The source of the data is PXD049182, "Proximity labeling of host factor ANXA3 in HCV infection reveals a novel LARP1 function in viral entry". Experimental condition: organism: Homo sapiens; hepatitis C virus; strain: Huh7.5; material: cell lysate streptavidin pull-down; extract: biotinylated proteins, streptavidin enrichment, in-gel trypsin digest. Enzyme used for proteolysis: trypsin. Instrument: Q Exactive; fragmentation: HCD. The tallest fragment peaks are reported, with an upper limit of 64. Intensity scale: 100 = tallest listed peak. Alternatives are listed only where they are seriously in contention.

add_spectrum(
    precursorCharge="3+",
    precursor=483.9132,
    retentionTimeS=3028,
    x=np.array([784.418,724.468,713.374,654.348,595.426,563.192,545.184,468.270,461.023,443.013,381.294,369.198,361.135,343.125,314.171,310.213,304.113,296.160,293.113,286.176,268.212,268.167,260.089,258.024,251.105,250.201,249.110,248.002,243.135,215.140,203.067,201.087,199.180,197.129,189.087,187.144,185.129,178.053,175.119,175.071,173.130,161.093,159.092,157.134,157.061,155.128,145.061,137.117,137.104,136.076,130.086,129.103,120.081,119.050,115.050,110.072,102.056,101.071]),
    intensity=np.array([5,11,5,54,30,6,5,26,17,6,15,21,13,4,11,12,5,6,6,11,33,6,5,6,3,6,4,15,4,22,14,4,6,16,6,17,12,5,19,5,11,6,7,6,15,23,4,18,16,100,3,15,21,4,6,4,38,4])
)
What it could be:
1. SDTSGDYEITLLK[+8.0142], 99%
Mods: a heavy SILAC label on K13; Chemical formula: C56[13C]6H100N12[15N]2O25; Calculated mass: 1448.7126 Da; Matched intensity: 42%; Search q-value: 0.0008; Neutral mass: 1448.718 Da; Order taken from the database: S1-D2, S4-D6, I9-T10
Fragment assignments: 155.128: y1; 268.212: y2; 381.294: y3; 595.426: y5; 724.468: y6; 203.067: b2; 304.113: b3; 563.192: b6; 137.117: y1-18; 250.201: y2-18; 545.184: b6-18; 175.071: a2; 260.089: int(SGD); 361.135: int(DTSG); 102.056: imm(E); 136.076: imm(Y)